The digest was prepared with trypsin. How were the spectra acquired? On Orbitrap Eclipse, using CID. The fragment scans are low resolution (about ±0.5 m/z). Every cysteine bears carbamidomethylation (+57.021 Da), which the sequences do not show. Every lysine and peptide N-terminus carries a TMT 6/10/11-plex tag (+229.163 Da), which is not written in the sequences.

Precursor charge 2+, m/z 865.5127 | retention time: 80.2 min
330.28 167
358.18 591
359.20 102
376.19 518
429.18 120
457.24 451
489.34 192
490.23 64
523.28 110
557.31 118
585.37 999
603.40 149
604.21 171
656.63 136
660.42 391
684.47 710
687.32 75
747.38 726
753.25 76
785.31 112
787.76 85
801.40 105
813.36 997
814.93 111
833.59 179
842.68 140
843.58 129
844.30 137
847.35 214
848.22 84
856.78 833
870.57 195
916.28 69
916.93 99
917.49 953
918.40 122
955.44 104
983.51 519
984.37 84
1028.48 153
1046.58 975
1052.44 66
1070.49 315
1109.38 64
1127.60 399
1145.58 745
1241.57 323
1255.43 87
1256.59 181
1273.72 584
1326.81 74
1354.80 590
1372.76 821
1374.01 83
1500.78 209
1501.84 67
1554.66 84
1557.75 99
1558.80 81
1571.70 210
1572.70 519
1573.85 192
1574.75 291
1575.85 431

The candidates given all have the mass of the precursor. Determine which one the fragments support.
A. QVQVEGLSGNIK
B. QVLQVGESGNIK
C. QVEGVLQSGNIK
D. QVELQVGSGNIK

A, sequence QVQVEGLSGNIK. Matched b and y ions: 22 for A, 15 for B, 15 for C and 15 for D.

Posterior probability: 0.99
Fragment annotation: 330.28: a1, 358.18: b1, 376.19: y1, 429.18: a2, 457.24: b2, 489.34: y2, 490.23: y2 13C, 557.31: a3, 585.37: b3 or y3-H2O, 603.40: y3, 660.42: y4, 684.47: b4, 687.32: y11²⁺, 747.38: y5, 813.36: b5, 856.78: precursor-H2O²⁺, 870.57: b6, 917.49: y7, 918.40: y7 13C, 983.51: b7, 984.37: b7 13C, 1028.48: y8-H2O, 1046.58: y8, 1052.44: b8-H2O, 1070.49: b8, 1127.60: b9, 1145.58: y9, 1241.57: b10, 1256.59: y10-NH3, 1273.72: y10, 1326.81: a11, 1354.80: b11, 1372.76: y11